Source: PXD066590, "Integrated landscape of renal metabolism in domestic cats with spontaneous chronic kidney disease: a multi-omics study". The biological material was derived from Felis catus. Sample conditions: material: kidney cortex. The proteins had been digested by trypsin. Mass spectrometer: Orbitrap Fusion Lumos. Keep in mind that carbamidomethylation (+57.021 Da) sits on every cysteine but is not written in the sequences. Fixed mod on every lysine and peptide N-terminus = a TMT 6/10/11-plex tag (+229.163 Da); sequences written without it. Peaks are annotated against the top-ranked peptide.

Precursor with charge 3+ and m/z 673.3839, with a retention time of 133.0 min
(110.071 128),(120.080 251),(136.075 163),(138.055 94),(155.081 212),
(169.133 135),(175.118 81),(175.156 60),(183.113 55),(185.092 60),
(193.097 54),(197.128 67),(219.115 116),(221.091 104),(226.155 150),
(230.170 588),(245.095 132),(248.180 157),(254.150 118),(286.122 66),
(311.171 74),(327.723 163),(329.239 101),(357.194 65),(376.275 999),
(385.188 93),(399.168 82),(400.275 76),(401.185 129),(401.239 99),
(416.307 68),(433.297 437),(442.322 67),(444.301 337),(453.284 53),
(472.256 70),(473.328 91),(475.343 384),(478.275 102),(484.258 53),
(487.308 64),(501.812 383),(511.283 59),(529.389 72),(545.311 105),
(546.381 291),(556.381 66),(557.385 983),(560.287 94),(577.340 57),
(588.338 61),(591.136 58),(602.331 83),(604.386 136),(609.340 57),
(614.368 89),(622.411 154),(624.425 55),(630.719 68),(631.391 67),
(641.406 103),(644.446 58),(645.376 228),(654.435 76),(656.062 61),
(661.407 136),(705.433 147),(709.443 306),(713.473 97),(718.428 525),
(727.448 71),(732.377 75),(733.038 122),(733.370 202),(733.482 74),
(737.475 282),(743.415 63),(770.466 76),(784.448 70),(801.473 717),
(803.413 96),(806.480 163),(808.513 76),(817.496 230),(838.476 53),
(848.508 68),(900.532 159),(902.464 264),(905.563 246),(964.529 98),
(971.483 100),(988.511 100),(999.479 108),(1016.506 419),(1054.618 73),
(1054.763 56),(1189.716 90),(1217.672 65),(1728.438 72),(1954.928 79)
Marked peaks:
y1: 376.275
y2: 433.297
y3: 546.381
y4: 661.407
y5: 718.428
y6: 817.496
y7: 964.529
y10: 1217.672
y10^2+: 609.340
b2: 444.301
b3: 557.385
b4: 654.435
b5: 801.473
b8: 1054.618
y7-64: 900.532
y10-64^2+: 577.340
b5-64: 737.475
a2: 416.307
a3: 529.389
int. PGV: 254.150
int. PM[Oxidation]PG: 399.168
int. M[Oxidation]PGV: 401.185
whole tag: 230.170
Ranking:
1. TLLPM[Oxidation]PGVM[Oxidation]VGDIGK - 0.99
Molecular formula: C84[13C]8H158N18[15N]2O25S2; Mass error: -2.9 ppm; Matched intensity: 43%; Bonds covered: 11 of 14; Source protein: Acyl-coenzyme A oxidase (ACOX3, A0ABI7Z2U2); Protein positions: 235-249; Species: Felis catus; Observed mass: 2017.130 Da